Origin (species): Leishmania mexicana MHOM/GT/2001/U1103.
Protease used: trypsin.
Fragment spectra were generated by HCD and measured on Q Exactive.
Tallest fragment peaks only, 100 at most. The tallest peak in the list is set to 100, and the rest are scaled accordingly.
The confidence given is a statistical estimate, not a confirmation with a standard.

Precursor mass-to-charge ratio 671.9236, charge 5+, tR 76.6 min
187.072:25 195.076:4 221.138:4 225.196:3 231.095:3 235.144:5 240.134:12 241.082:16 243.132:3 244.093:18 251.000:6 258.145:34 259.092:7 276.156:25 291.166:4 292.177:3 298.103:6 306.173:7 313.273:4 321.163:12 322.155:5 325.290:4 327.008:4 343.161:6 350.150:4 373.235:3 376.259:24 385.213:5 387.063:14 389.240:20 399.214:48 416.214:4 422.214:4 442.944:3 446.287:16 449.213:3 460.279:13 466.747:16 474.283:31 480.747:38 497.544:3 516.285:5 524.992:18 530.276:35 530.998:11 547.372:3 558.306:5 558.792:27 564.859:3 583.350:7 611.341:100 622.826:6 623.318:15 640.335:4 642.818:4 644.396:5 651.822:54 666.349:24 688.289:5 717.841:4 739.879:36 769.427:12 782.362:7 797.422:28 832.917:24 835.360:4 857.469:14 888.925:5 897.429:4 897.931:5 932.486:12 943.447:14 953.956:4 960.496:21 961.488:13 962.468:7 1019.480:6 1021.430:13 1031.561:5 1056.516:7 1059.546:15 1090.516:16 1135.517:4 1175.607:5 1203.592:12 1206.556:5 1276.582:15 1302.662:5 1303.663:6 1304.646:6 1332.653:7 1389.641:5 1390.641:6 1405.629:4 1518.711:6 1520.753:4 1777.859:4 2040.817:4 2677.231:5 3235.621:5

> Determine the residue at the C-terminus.
Lysine [K].

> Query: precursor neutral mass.
M = (m/z − 1.00728) × 5 = 3354.582 Da.

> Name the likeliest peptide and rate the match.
{"RAFVHWYVGEGMEEGEFSEAREDLAALEK": "99%"}

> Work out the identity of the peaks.
187.07 (internal GE) | 231.10 (internal EE-CO) | 241.08 (internal EE-H2O) | 243.13 (internal LE) | 244.09 (internal GEG) | 258.15 (y2-H2O) | 259.09 (internal EE) | 276.16 (y2) | 306.17 (b5^2) | 322.16 (internal WY-CO) | 343.16 (internal VGEG) | 350.15 (internal WY) | 389.24 (y3) | 399.21 (b6^2) | 446.29 (a4) | 460.28 (y4) | 474.28 (b4) | 480.75 (b7^2) | 530.28 (b8^2) | 558.31 (y10^2) | 558.79 (b9^2) | 583.35 (a5) | 611.34 (b5) | 622.83 (y11^2) | 623.32 (b10^2) | 642.82 (b11-H2O^2) | 644.40 (y6) | 651.82 (b11^2) | 666.35 (y12^2) | 739.88 (y13^2) | 769.43 (a6) | 797.42 (b6) | 832.92 (y15^2) | 888.93 (y16-NH3^2) | 897.43 (y16^2) | 897.93 (y16^2 iso1) | 932.49 (a7) | 943.45 (b7-NH3) | 960.50 (b7) | 1031.56 (a8) | 1059.55 (b8) | 1302.66 (b11) | 1303.66 (b11 iso1)